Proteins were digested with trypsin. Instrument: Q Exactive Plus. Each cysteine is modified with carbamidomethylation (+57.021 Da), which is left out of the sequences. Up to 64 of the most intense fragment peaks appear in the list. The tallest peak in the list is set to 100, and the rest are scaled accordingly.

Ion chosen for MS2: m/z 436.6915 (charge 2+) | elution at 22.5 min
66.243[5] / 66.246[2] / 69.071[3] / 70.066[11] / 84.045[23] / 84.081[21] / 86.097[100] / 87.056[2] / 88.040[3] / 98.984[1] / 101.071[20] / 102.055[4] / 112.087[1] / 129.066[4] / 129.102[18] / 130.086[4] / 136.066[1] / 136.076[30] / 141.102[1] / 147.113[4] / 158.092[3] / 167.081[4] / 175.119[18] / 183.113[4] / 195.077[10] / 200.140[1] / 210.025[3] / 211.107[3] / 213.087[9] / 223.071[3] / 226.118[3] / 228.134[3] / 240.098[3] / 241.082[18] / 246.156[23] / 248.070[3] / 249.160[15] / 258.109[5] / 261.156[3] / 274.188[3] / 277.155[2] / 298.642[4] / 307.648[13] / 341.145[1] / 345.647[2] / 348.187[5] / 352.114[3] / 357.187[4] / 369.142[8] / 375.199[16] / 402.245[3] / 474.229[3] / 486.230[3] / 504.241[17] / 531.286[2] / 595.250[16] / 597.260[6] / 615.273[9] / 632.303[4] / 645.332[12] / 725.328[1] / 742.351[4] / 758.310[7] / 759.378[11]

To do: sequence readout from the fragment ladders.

Precursor record: m/z 436.6915 | charge 2+ | neutral mass 871.368 Da.

Reading from the C-terminal end, the y series starts at water plus a proton (19.018):
y1 175.119: +156.101 = R
y2 246.156: +71.037 = A
y3 375.199: +129.043 = E
y4 504.241: +129.042 = E
y5 632.303: +128.062 = Q
End of the y ladder to MH+: 240.07 = an unread stretch

b ions: N-terminus first, starting mass one proton (1.007):
b? 241.082: +240.075 = an unread stretch
b? 369.142: +128.060 = Q

Sequence with mass gaps: [240.075]QEEAR.

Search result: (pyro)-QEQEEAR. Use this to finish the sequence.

- (pyro)-QE: calculated 240.075, observed 240.075
The peptide's calculated mass is 871.367 Da.

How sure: 99%
Explained peaks:
84.05: a1
101.07: imm. Q
102.06: imm. E
112.09: imm. R-NH3
158.09: y1-NH3
175.12: y1
213.09: a2
223.07: b2-H2O
241.08: b2
246.16: y2
307.65: y5-H2O^2
341.15: a3
352.11: b3-NH3
357.19: y3-H2O
369.14: b3
375.20: y3
486.23: y4-H2O
504.24: y4
615.27: y5-NH3
632.30: y5